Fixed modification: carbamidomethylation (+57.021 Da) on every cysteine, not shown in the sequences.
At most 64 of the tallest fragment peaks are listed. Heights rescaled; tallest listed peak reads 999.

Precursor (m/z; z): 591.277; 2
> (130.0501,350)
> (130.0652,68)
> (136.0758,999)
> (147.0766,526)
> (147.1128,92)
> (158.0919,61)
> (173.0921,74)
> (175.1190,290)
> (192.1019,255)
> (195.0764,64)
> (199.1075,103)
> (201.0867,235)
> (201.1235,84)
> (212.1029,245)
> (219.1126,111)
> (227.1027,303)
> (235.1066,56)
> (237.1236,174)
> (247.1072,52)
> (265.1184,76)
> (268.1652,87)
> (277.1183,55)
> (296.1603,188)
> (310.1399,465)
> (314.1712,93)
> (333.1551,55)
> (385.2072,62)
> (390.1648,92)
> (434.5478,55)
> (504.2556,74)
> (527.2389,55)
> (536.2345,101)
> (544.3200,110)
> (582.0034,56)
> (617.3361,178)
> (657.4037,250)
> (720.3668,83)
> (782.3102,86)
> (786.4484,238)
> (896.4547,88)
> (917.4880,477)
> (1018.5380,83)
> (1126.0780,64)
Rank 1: EAIAFNPEYQ
Reliability: high, 99%
Calculated monoisotopic mass: 1180.5401 Da | Matched intensity: 55% | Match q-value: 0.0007 | Species: Cajanus cajan
Interpreted peaks: y1-NH3 130.0501 | Y immonium 136.0758 | y1 147.0766 | a2 173.0921 | internal-PE-CO 199.1075 | b2 201.0867 | internal-NP 212.1029 | internal-AF 219.1126 | internal-PE 227.1027 | b3-H2O 296.1603 | y2 310.1399 | b3 314.1712 | internal-AFN 333.1551 | b4 385.2072 | internal-PEY 390.1648 | y4 536.2345

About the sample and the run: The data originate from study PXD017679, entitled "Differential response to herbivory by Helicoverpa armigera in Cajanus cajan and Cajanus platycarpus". Sample species: Cajanus cajan. Experimental condition: material: leaf. Enzymatic digestion was performed using trypsin. The experiment used Q Exactive HF as its mass spectrometer.